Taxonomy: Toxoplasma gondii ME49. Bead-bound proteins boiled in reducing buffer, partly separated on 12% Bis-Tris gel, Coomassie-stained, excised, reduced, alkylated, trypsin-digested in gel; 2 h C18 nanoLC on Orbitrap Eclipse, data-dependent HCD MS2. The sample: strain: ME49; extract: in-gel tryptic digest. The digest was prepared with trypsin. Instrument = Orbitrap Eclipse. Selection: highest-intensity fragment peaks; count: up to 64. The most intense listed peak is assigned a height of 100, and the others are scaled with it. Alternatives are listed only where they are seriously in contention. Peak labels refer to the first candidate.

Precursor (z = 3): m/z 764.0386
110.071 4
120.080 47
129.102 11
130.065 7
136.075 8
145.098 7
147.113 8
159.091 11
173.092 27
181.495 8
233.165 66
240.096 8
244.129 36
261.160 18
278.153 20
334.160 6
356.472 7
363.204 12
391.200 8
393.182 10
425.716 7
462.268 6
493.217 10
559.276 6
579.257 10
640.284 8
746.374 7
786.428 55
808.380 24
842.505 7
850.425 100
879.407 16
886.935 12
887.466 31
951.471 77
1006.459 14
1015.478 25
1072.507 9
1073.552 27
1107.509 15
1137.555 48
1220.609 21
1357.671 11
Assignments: 147.113 (y(1) +K); 278.153 (y(2) +M); 393.182 (y(3) +D); 579.257 (y(4) +W); 808.380 (y(7) +GTA); 879.407 (y(8) +A); 1107.509 (y(10) +DI); 1220.609 (y(11) +I); 1357.671 (y(12) +H); 886.935 (y(16) 2+); 1015.478 (y(18) 2+ +EQ); 261.160 (b(2) +FI); 1072.507 (b(19) 2+); 129.102 (y(1)-H2O); 1006.459 (y(18)-H2O 2+); 233.165 (a(2)); 110.071 (immonium H); 120.080 (immonium F); 159.091 (immonium W)
Likeliest peptide: FIEQASWAHIDIAGTAWDMK [0.99]
Modifications: none | Molecular formula: C105H152N26O30S | Precursor error: +2.2 ppm | Intensity explained: 40% | Protein match: Leucyl aminopeptidase LAP (LAP, S8GHV2) | Organism: Toxoplasma gondii | Measured neutral mass: 2289.094 Da
Further peaks fit a co-eluting peptide: TAAFWTPLFGM(+15.99)GGR (2+), giving 173.092 (b(2)); 244.129 (b(3)); 391.200 (b(4)); 493.217 (y(5)); 850.425 (y(8)); 951.471 (y(9)); 1137.555 (y(10))